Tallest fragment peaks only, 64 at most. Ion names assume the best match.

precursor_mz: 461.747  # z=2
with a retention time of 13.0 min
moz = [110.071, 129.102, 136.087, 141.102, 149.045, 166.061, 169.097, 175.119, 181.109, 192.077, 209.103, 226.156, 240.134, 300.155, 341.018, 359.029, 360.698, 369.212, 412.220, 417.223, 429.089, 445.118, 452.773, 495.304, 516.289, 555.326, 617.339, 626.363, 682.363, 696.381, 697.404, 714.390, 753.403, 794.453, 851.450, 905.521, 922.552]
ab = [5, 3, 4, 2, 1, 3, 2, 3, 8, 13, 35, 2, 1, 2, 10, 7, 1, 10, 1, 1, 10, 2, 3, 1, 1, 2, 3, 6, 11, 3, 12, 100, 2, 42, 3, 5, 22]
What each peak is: y1 175.119; y4 516.289; y5 617.339; y6 714.390; y7 851.450; b2 209.103; y6-H2O 696.381; y7-H2O++ 417.223; a2 181.109; internal PTNV 412.220; immonium H 110.071
Potential peptides:
  AHPTNVQR 99%
Modifications: none; Formula: C38H63N15O12; Share of listed intensity explained: 48%; Cleavages seen: 5 of 7; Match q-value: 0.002; Protein: Catenin beta-1 (CTNNB1, P35222); Order not fixed by the main ion series: N5-Q7

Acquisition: The origin of the sample is Homo sapiens. The sample: material: primary tumor tissue (colon); clinical group: colorectal adenocarcinoma; extract: HLA class I peptides (W6/32 immunoprecipitation). Protease treatment was omitted before the peptides were measured. The instrument in this experiment was Orbitrap Ascend.